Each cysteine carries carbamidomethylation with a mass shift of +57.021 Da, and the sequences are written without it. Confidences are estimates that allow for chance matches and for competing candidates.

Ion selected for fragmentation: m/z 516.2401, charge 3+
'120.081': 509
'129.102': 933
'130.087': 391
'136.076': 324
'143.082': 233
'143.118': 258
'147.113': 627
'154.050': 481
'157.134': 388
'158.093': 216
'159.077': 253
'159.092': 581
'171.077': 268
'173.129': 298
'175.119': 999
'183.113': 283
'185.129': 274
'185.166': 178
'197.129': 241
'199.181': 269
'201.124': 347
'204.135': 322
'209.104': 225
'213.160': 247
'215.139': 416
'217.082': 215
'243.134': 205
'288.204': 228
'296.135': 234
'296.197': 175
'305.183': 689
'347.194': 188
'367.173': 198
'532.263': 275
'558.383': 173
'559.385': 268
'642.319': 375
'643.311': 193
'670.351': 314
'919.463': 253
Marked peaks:
129.102	y1-18
130.087	y1-17
147.113	y1
171.077	b2-64
347.194	y3
642.319	y6
Call: SM[Oxidation]DALEELTGHAEK
Probability: 60%
Alternatives: none found
Neutral mass: 1545.698 Da

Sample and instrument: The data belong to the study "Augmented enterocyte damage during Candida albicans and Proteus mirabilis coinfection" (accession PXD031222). The study's record names Candida albicans and Proteus mirabilis HI4320. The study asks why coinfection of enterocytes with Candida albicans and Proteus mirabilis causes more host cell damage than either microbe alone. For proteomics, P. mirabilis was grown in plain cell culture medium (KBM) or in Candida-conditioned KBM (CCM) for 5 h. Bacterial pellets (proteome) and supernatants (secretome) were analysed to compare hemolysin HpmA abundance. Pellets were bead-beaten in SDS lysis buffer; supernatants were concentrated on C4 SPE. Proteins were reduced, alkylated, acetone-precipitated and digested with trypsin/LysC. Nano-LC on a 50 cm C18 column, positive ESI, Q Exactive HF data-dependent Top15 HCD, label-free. The sample: strain: HI4320; medium: KBM cell culture medium; treatment: none (unconditioned medium); time: 5 h. Proteolysis was carried out with trypsin. Spectrometer: Q Exactive HF.